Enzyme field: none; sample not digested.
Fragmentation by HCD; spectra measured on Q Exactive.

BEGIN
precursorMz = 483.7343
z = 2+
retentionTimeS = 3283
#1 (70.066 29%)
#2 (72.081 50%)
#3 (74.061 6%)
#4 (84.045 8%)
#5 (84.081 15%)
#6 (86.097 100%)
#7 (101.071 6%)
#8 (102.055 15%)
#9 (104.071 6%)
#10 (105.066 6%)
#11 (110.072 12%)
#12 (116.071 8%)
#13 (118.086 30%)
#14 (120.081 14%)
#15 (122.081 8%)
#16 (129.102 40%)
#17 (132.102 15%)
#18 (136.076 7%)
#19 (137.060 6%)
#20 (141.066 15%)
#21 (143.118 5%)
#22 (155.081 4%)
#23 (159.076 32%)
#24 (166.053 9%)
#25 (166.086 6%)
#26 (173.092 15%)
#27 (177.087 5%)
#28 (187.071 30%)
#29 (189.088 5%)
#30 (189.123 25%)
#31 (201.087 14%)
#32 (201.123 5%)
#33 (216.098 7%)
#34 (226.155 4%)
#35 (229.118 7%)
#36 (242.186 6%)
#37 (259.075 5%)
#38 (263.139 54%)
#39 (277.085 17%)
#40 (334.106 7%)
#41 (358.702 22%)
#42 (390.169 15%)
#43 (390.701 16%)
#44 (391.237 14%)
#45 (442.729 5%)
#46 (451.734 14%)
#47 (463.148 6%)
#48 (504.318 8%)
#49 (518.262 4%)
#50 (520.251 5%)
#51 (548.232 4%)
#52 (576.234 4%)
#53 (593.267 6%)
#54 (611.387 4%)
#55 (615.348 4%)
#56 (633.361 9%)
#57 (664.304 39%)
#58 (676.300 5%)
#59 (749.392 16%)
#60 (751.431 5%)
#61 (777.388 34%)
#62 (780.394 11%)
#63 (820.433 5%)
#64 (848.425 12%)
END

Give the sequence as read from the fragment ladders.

The uncharged mass of the precursor at m/z 483.7343 (2+) is 965.454 Da.

y ions: C-terminus first, starting mass water plus a proton (19.018):
y1 166.086: +147.068 = F
y2 263.139: +97.053 = P
y3 391.237: +128.098 = K
y4 504.318: +113.081 = L/I
y5 633.361: +129.043 = E
y6 780.394: +147.033 = M(+15.99)
Gap from the last y ion to MH+: 186.07 = maybe W, or A + D, or E + G; order not shown

b-ion ladder, read starting at the N-terminus, from a single proton (1.007):
b(n) 187.071: +186.064 = maybe W, or A + D, or E + G; order not shown
b(n) 334.106: +147.035 = M(+15.99)
b(n) 463.148: +129.042 = E
b(n) 576.234: +113.086 = L/I
Final b -> MH+ less water: 372.22 = an unresolved gap

Reading, N- to C-terminus: [186.064 Da]M(ox)ELKPF (unresolved stretches are given as masses). Any L could be I.

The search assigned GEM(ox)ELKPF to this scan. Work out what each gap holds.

GE accounts for the 186.064 gap (calc. 186.064).
Peptide mass: 965.453 Da (calculated).

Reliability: confident, 99%
Peaks accounted for: 166.086: y(1) +F; 263.139: y(2) +P; 391.237: y(3) +K; 504.318: y(4) +L; 633.361: y(5) +E; 780.394: y(6) +M(ox); 390.701: y(6)++; 187.071: b(2) +GE; 334.106: b(3) +M(ox); 463.148: b(4) +E; 576.234: b(5) +L; 615.348: y(5)-H2O; 358.702: y(6)-CH4SO++; 159.076: a(2); 451.734: p-CH4SO++; 390.169: internal M(ox)EL; 518.262: internal M(ox)ELK; 70.066: imm(P); 84.045: imm(E-H2O); 84.081: imm(K-NH3); 86.097: imm(L/I); 102.055: imm(E); 120.081: imm(F)